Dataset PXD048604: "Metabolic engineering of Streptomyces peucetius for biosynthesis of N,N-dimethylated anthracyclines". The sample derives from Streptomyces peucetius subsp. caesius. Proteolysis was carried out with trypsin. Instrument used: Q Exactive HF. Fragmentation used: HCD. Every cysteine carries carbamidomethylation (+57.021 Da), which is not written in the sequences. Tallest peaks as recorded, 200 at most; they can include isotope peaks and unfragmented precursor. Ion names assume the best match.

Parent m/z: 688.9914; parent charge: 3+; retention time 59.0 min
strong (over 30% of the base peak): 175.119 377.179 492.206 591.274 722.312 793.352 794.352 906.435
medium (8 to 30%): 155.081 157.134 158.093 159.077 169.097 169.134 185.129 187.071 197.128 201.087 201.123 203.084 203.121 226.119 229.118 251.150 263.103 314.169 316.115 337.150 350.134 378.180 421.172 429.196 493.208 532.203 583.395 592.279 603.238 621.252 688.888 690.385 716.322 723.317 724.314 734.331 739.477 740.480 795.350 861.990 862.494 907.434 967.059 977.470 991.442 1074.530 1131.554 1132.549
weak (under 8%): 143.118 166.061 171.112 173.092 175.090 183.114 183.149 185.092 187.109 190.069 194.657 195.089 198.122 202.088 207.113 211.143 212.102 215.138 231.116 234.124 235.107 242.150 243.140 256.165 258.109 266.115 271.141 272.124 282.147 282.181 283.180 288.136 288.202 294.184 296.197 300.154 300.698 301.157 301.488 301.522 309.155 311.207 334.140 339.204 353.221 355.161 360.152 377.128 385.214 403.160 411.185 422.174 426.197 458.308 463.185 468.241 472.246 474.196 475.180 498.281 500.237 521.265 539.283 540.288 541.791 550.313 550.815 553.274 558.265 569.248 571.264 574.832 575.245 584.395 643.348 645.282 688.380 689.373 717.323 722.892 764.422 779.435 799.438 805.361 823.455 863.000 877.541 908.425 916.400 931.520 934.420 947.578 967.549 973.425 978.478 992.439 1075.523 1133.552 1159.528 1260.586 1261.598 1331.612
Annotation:
175.119 → y1 +R
377.179 → y3 +SD
591.274 → y5 +VD
722.312 → y6 +M
793.352 → y7 +A
906.435 → y8 +L
977.470 → y9 +A
1074.530 → y10 +P
1131.554 → y11 +G
1260.586 → y12 +E
1331.612 → y13 +A
159.077 → b2 +AS
421.172 → b4 +FD
492.206 → b5 +A
621.252 → b6 +E
734.331 → b7 +L
805.361 → b8 +A
934.420 → b9 +E
991.442 → b10 +G
1159.528 → b12 +PA
158.093 → y1-NH3
360.152 → y3-NH3
475.180 → y4-NH3
288.136 → b3-H2O
403.160 → b4-H2O
474.196 → b5-H2O
603.238 → b6-H2O
716.322 → b7-H2O
916.400 → b9-H2O
973.425 → b10-H2O
155.081 → int GP
157.134 → int LA-CO
169.097 → int PA
173.092 → int AE-CO
175.090 → int AM-CO
185.129 → int LA
187.071 → int DA
201.087 → int AE
203.084 → int AM
203.121 → int MV-CO
207.113 → int SF-CO
226.119 → int GPA
231.116 → int MV
235.107 → int SF
256.165 → int ALA
258.109 → int AEG
263.103 → int FD
282.181 → int PAL
314.169 → int AEL
316.115 → int DAE
334.140 → int FDA
339.204 → int GPAL
350.134 → int SFD
353.221 → int PALA
355.161 → int AEGP
429.196 → int DAEL
463.185 → int FDAE
378.180 → y3 13C
422.174 → b4 13C
493.208 → b5 13C
592.279 → y5 13C
717.323 → b7-H2O 13C
723.317 → y6 13C
724.314 → y6 13C2
794.352 → y7 13C
795.350 → y7 13C2
907.434 → y8 13C
978.478 → y9 13C
992.439 → b10 13C
1132.549 → y11 13C
1133.552 → y11 13C2
1261.598 → y12 13C
Peptide call: ASFDAELAEGPALAMVDSDR - 0.99
Modifications: none | Calculated monoisotopic mass: 2063.9470 Da | Precursor mass error: +2.6 ppm | Bond coverage: 15 of 19 | Precursor neutral mass: 2063.952 Da